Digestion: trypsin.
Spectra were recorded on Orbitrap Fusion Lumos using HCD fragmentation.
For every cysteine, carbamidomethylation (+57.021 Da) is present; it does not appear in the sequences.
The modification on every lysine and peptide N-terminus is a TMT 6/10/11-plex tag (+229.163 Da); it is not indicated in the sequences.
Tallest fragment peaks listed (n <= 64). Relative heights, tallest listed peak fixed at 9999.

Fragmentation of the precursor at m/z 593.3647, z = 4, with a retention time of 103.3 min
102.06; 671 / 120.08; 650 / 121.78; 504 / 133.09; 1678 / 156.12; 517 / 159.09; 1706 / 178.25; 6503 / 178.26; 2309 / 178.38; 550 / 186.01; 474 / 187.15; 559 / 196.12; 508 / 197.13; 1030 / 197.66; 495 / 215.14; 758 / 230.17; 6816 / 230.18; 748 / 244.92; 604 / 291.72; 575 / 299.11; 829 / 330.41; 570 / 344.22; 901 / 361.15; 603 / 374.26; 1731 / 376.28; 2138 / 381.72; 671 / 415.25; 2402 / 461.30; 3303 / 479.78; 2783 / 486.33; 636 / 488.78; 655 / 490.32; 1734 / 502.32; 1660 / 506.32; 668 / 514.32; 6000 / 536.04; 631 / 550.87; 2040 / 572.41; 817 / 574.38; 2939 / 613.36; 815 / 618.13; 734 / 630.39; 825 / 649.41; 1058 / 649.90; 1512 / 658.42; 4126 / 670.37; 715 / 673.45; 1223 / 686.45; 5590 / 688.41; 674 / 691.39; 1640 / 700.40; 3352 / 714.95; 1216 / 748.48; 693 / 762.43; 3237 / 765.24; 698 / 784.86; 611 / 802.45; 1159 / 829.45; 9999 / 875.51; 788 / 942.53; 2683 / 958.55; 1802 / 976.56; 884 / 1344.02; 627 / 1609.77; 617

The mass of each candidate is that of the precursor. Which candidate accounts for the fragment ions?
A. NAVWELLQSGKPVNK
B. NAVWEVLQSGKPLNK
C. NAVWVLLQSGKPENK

Candidate A. Matched b and y ion counts: 12 for A, 7 for B and 6 for C.

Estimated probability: 99%
Labelled peaks: 376.28: y1 | 490.32: y2 | 686.45: y4 | 550.87: y6^2+ | 658.42: y8^2+ | 714.95: y9^2+ | 344.22: b1 | 415.25: b2 | 514.32: b3 | 700.40: b4 | 829.45: b5 | 942.53: b6 | 649.41: y8-H2O^2+ | 649.90: y8-NH3^2+ | 486.33: a3 | 197.13: internal-PV | 502.32: internal-SGK | 630.39: internal-QSGK | 102.06: immonium E | 159.09: immonium W | 230.17: tag ion